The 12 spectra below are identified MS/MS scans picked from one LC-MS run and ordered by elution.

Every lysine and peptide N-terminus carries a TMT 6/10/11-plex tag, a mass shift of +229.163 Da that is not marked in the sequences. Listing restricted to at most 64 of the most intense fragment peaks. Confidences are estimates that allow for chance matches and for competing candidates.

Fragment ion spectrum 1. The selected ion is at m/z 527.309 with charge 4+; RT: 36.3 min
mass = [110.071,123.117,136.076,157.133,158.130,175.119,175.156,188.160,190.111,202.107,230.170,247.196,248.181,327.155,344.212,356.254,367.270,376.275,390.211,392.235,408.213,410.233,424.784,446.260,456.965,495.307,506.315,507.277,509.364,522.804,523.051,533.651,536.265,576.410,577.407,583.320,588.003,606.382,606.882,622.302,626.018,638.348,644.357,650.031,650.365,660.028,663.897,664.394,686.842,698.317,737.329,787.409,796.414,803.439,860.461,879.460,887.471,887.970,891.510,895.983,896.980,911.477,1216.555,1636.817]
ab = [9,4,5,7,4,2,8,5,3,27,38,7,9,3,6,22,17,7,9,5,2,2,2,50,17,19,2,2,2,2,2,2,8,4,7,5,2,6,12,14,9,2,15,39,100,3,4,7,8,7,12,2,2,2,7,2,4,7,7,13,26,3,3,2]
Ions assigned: {"376.275": "y1", "367.270": "y2^2", "424.784": "y3^2", "506.315": "y4^2", "456.965": "y5^3", "495.307": "y6^3", "533.651": "y7^3", "588.003": "y8^3", "344.212": "b1", "507.277": "b2", "622.302": "b3", "737.329": "b4", "686.842": "b7^2", "522.804": "prec-NH3^4", "136.076": "Y immonium", "230.170": "intact tag", "523.051": "prec-NH3^4 M+1"}
Putative peptide: NYDDKYDKK with an M+1 precursor
Est. probability: 99%
Order taken from the database: none

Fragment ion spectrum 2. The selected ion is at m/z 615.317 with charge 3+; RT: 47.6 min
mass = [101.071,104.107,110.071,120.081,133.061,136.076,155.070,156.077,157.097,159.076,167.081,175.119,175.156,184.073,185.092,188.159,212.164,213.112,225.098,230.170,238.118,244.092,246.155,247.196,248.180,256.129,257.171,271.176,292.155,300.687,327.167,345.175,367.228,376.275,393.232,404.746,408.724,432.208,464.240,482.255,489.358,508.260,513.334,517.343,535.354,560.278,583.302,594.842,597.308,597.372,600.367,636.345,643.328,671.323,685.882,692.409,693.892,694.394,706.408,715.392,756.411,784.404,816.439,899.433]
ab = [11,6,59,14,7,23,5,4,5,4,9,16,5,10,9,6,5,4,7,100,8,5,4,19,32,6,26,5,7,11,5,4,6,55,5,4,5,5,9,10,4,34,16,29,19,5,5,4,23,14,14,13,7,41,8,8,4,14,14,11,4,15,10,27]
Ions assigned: {"376.275": "y1", "513.334": "y2", "257.171": "y2^2", "600.367": "y3", "300.687": "y3^2", "715.392": "y4", "816.439": "y5", "408.724": "y5^2", "393.232": "b1", "508.260": "b2", "671.323": "b3", "784.404": "b4", "899.433": "b5", "464.240": "y6-NH3^2", "643.328": "a3", "756.411": "a4", "225.098": "internal-SH", "244.092": "internal-DQ", "101.071": "Q immonium", "110.071": "H immonium", "136.076": "Y immonium", "230.170": "intact tag"}
Putative peptide: YDYIDQTDSHK with an M+1 precursor
Est. probability: 99%
Order taken from the database: none

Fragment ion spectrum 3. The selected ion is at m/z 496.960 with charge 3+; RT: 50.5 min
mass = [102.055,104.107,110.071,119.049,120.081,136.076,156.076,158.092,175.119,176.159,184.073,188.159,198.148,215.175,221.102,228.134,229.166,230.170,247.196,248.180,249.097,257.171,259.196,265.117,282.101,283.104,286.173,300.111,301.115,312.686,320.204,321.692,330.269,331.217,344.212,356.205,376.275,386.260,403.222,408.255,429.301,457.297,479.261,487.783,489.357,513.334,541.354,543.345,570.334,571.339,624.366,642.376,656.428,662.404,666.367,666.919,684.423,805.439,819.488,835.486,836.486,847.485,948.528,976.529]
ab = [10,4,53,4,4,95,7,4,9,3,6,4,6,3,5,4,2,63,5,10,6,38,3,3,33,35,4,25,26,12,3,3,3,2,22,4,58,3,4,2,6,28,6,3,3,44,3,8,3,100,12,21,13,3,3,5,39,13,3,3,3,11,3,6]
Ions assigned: {"376.275": "y1", "513.334": "y2", "257.171": "y2^2", "642.376": "y3", "321.692": "y3^2", "805.439": "y4", "403.222": "y4^2", "344.212": "b1", "457.297": "b2", "571.339": "b3", "684.423": "b4", "847.485": "b5", "976.529": "b6", "624.366": "y3-H2O", "312.686": "y3-H2O^2", "429.301": "a2", "543.345": "a3", "656.428": "a4", "819.488": "a5", "948.528": "a6", "228.134": "internal-LN", "102.055": "E immonium", "110.071": "H immonium", "136.076": "Y immonium", "230.170": "intact tag"}
Putative peptide: NLNIYEHK
Est. probability: 99%
Peptide ends: one end was not made by the enzyme; Order taken from the database: none

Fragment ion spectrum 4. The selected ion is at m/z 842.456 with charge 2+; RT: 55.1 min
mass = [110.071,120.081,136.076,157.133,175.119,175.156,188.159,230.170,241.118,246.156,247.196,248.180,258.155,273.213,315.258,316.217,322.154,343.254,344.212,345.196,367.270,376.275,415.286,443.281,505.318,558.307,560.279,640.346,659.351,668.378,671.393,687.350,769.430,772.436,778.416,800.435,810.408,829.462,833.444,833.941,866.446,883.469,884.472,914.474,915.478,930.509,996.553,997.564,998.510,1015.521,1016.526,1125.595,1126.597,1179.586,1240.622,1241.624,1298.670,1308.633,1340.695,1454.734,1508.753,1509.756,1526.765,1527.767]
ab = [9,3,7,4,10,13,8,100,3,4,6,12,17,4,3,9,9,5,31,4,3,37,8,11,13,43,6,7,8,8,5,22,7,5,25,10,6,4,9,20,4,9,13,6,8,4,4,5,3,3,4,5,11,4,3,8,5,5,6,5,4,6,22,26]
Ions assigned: {"376.275": "y1", "505.318": "y2", "668.378": "y3", "769.430": "y4", "883.469": "y5", "996.553": "y6", "1125.595": "y7", "1240.622": "y8", "344.212": "b1", "443.281": "b2", "558.307": "b3", "687.350": "b4", "800.435": "b5", "914.474": "b6", "1015.521": "b7", "866.446": "y5-NH3", "316.217": "a1", "415.286": "a2", "659.351": "a4", "772.436": "a5", "833.444": "prec-NH3^2", "136.076": "Y immonium", "230.170": "intact tag", "833.941": "prec-NH3^2 M+1", "884.472": "y5 M+1", "915.478": "b6 M+1", "997.564": "y6 M+1", "1016.526": "b7 M+1", "1126.597": "y7 M+1", "1241.624": "y8 M+1"}
Putative peptide: NVDEINTYEK with an M+1 precursor
Est. probability: 99%
Order taken from the database: none

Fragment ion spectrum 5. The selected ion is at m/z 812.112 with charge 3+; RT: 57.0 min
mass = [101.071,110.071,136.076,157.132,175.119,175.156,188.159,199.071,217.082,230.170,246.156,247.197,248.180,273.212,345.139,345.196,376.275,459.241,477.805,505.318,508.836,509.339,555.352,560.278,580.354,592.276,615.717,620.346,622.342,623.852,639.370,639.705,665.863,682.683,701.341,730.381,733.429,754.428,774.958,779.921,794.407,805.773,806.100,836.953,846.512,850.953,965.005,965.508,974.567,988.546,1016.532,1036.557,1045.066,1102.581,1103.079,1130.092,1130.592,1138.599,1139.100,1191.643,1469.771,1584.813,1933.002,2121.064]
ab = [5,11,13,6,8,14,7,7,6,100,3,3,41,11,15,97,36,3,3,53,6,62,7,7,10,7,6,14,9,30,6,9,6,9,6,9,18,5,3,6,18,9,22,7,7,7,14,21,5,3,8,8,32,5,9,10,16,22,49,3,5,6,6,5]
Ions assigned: {"376.275": "y1", "505.318": "y2", "620.346": "y3", "733.429": "y4", "846.512": "y5", "974.567": "y6", "1045.066": "y14^2", "345.196": "b1", "459.241": "b2", "701.341": "b4", "622.342": "b7^2", "665.863": "b8^2", "730.381": "b9^2", "794.407": "b10^2", "850.953": "b11^2", "965.005": "b13^2", "1036.557": "y14-NH3^2", "805.773": "prec-H2O^3", "806.100": "prec-NH3^3", "345.139": "internal-SEQ", "101.071": "Q immonium", "230.170": "intact tag", "965.508": "b13^2 M+1"}
Putative peptide: N(deam)NNQANKSEQILDEK with an M+1 precursor
Est. probability: 90%
Order taken from the database: N3-Q4, A5-K7

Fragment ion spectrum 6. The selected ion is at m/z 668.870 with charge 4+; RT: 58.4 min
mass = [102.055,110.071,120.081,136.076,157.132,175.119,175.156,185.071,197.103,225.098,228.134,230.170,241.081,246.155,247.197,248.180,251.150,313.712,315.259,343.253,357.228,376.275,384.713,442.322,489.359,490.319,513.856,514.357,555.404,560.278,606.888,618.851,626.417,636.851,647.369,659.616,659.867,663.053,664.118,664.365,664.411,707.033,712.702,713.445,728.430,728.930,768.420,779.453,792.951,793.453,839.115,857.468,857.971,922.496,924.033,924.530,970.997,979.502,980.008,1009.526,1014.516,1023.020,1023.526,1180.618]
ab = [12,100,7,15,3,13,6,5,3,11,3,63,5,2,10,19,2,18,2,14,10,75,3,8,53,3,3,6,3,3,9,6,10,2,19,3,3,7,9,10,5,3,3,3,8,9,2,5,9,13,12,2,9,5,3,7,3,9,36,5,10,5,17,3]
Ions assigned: {"376.275": "y1", "489.359": "y2", "626.417": "y3", "313.712": "y3^2", "713.445": "y4", "357.228": "y4^2", "343.253": "b1", "442.322": "b2", "555.404": "b3", "513.856": "b5^2", "606.888": "b7^2", "728.430": "b9^2", "792.951": "b10^2", "857.468": "b11^2", "979.502": "b13^2", "1023.020": "b14^2", "970.997": "b13-NH3^2", "1014.516": "b14-NH3^2", "315.259": "a1", "197.103": "internal-SH-CO", "225.098": "internal-SH", "228.134": "internal-IN", "251.150": "internal-HI", "102.055": "E immonium", "110.071": "H immonium", "230.170": "intact tag", "514.357": "b5^2 M+1", "728.930": "b9^2 M+1", "793.453": "b10^2 M+1", "857.971": "b11^2 M+1", "980.008": "b13^2 M+1", "1023.526": "b14^2 M+1"}
Putative peptide: LVINKGENEEEEDSHIK with an M+2 precursor
Est. probability: 95%
Order taken from the database: N4-K5, G6-E7, N8-E9, E12-D13

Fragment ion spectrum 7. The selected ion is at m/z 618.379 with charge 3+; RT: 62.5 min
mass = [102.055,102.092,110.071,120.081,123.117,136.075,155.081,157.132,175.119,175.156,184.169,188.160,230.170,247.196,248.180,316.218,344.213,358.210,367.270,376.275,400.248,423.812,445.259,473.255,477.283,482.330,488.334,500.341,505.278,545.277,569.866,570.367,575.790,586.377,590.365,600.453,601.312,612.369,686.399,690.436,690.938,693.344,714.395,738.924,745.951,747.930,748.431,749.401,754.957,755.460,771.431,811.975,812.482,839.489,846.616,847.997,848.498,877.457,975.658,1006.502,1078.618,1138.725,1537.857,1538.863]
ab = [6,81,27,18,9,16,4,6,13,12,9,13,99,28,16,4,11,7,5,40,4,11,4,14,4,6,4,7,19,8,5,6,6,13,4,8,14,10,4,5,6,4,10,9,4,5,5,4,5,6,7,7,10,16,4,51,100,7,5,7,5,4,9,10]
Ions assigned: {"376.275": "y1", "367.270": "y2^2", "846.616": "y3", "423.812": "y3^2", "975.658": "y4", "488.334": "y4^2", "1138.725": "y5", "569.866": "y5^2", "690.436": "y7^2", "754.957": "y8^2", "344.213": "b1", "473.255": "b2", "601.312": "b3", "714.395": "b4", "877.457": "b5", "1006.502": "b6", "738.924": "b8^2", "745.951": "y8-H2O^2", "316.218": "a1", "445.259": "a2", "686.399": "a4", "612.369": "prec-NH3^3", "102.055": "E immonium", "136.075": "Y immonium", "230.170": "intact tag", "570.367": "y5^2 M+1", "690.938": "y7^2 M+1", "755.460": "y8^2 M+1"}
Putative peptide: NEQLYELKK with an M+1 precursor
Est. probability: 99%
Order taken from the database: none

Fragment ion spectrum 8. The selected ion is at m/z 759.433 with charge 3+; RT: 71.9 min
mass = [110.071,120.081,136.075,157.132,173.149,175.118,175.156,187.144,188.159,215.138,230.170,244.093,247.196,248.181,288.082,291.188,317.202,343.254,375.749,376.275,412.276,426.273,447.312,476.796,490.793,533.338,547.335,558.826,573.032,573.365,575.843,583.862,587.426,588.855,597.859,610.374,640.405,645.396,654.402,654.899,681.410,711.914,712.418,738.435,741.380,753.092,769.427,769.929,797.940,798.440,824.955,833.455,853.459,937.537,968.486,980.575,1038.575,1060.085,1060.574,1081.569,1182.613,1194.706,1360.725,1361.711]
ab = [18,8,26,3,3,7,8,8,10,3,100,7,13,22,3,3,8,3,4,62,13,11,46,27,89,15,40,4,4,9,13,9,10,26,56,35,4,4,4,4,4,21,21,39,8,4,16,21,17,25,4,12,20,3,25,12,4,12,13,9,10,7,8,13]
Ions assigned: {"376.275": "y1", "447.312": "y2", "610.374": "y3", "681.410": "y4", "738.435": "y5", "853.459": "y6", "968.486": "y7", "1081.569": "y8", "1182.613": "y9", "587.426": "b1", "375.749": "b2^2", "426.273": "b3^2", "980.575": "b4", "490.793": "b4^2", "547.335": "b5^2", "1194.706": "b6", "597.859": "b6^2", "654.402": "b7^2", "711.914": "b8^2", "769.427": "b9^2", "797.940": "b10^2", "833.455": "b11^2", "588.855": "b6-H2O^2", "645.396": "b7-H2O^2", "753.092": "prec-H2O^3", "187.144": "internal-IT-CO", "215.138": "internal-IT", "244.093": "internal-DGA", "288.082": "internal-DDG", "136.075": "Y immonium", "230.170": "intact tag", "654.899": "b7^2 M+1", "712.418": "b8^2 M+1", "769.929": "b9^2 M+1", "798.440": "b10^2 M+1"}
Putative peptide: KYTEITIDDGAYAK with an M+1 precursor
Est. probability: 99%
Order taken from the database: none

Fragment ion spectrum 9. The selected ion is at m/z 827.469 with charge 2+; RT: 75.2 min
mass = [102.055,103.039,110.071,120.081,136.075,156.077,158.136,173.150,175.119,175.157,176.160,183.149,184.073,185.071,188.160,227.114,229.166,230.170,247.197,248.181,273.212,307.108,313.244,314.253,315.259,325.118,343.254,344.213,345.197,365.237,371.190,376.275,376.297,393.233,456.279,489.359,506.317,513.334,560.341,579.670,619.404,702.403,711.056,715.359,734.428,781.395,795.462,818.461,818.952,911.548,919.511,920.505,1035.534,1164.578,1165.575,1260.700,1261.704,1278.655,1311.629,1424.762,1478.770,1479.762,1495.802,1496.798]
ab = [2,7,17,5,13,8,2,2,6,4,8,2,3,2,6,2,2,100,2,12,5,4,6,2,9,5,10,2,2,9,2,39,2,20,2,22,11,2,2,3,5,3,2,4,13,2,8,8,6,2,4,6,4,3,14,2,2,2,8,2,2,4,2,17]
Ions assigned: {"376.275": "y1", "489.359": "y2", "919.511": "y6", "1260.700": "y9", "393.233": "b1", "506.317": "b2", "619.404": "b3", "734.428": "b4", "1164.578": "b8", "365.237": "a1", "136.075": "Y immonium", "230.170": "intact tag", "1165.575": "b8 M+1", "1261.704": "y9 M+1"}
Putative peptide: YLLDNSNDIK with an M+1 precursor
Est. probability: 99%
Order taken from the database: N5-D8

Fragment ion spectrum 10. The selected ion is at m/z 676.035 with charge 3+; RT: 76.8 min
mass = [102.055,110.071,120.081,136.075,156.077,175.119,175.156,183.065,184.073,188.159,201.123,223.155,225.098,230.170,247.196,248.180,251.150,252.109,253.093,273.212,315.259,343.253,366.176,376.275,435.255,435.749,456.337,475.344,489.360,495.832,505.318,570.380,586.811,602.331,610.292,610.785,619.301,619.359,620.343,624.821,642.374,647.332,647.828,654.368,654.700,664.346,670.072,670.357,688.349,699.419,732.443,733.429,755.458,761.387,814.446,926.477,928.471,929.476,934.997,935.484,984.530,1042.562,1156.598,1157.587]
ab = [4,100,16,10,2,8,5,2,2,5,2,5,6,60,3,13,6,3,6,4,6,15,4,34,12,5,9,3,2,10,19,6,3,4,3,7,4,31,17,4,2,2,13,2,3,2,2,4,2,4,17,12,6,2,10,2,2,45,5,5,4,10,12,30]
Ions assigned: {"376.275": "y1", "505.318": "y2", "619.359": "y3", "732.443": "y4", "435.255": "y5^2", "984.530": "y6", "343.253": "b1", "456.337": "b2", "570.380": "b3", "699.419": "b4", "814.446": "b5", "929.476": "b6", "1042.562": "b7", "1157.587": "b8", "647.828": "b9^2", "761.387": "b11^2", "602.331": "y3-NH3", "315.259": "a1", "670.357": "prec-NH3^3", "223.155": "internal-HL-CO", "225.098": "internal-N(deam)H-CO", "251.150": "internal-HL", "253.093": "internal-N(deam)H", "366.176": "internal-IN(deam)H", "102.055": "E immonium", "110.071": "H immonium", "230.170": "intact tag"}
Putative peptide: ILNEDDIN(deam)HLNEK
Est. probability: 90%
Close rivals: ILNEDDINHLN(deam)EK 10%
Positional isomers that this scan does not fully resolve.
Order taken from the database: none

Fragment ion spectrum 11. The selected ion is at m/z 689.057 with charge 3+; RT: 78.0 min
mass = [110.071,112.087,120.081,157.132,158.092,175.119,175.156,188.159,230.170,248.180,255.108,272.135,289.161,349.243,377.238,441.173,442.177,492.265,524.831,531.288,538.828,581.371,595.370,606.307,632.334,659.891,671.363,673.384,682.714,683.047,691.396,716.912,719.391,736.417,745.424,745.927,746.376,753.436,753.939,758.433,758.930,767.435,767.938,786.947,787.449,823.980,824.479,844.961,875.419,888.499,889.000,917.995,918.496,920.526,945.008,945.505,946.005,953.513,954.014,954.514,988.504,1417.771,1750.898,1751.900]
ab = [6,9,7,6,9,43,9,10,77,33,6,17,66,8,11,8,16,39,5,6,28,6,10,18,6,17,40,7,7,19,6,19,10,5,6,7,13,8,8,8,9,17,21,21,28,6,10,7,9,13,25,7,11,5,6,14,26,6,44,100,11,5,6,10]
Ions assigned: {"175.119": "y1", "289.161": "y2", "531.288": "y4", "632.334": "y5", "746.376": "y6", "875.419": "y7", "988.504": "y8", "673.384": "y9^2", "786.947": "y11^2", "377.238": "b1", "492.265": "b2", "606.307": "b3", "719.391": "b4", "538.828": "b5^2", "595.370": "b6^2", "659.891": "b7^2", "716.912": "b8^2", "767.435": "b9^2", "823.980": "b10^2", "888.499": "b11^2", "158.092": "y1-NH3", "272.135": "y2-NH3", "758.433": "b9-H2O^2", "349.243": "a1", "691.396": "a4", "682.714": "prec-H2O^3", "683.047": "prec-NH3^3", "112.087": "R-NH3 immonium", "120.081": "F immonium", "230.170": "intact tag", "758.930": "b9-H2O^2 M+1", "767.938": "b9^2 M+1", "787.449": "y11^2 M+1", "824.479": "b10^2 M+1", "889.000": "b11^2 M+1"}
Putative peptide: FDNIKLENTIENR with an M+1 precursor
Est. probability: 99%
Order taken from the database: none

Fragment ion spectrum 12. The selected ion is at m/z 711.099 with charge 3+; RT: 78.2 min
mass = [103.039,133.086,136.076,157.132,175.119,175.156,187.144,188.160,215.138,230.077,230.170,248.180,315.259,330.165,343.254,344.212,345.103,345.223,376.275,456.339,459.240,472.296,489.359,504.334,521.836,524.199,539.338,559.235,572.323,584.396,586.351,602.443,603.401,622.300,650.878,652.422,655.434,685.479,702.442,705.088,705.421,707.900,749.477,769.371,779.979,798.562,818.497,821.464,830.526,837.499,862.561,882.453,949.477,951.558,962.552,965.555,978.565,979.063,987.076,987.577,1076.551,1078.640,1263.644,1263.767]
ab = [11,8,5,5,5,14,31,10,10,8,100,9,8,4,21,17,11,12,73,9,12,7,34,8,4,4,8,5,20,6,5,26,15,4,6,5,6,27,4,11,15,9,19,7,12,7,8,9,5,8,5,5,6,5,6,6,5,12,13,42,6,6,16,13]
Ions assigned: {"376.275": "y1", "489.359": "y2", "603.401": "y3", "830.526": "y5", "779.979": "y9^2", "837.499": "y10^2", "344.212": "b1", "572.323": "b3", "521.836": "b5^2", "586.351": "b6^2", "650.878": "b7^2", "707.900": "b8^2", "821.464": "b10^2", "705.088": "prec-NH3^3", "230.170": "intact tag", "705.421": "prec-NH3^3 M+1"}
Putative peptide: NIDLKEENINLK with an M+1 precursor
Est. probability: 99%
Order taken from the database: L4-K5

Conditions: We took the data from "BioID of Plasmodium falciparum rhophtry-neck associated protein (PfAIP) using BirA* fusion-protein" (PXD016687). Sample origin: Plasmodium falciparum. The study characterises the rhoptry protein ARO and its interacting protein AIP in Plasmodium falciparum and their role in red blood cell invasion. Proximity biotinylation (DiQ-BioID) was used: parasites expressing PfAIP-2xFKBP-GFP and a mCherry-FRB-BirA* ligase were split into rapalog-treated and untreated cultures, biotinylated proteins were enriched and compared by TMT labelling. Schizont-stage infected erythrocytes purified, lysed; streptavidin pull-down of biotinylated proteins, on-bead trypsin digestion, TMT6plex labelling and pooling; nanoLC C18 (HSS T3), Q Exactive Plus, positive DDA. Sample details: material: schizont-infected erythrocytes; genotype: PfAIP-2xFKBP-GFP with mCherry-FRB-BirA* ligase; extract: streptavidin enrichment of biotinylated proteins; method: TMT labelling, nanoLC-MS/MS Q Exactive Plus, positive DDA; mixed samples: rapalog-treated and untreated. Digestion protease: trypsin.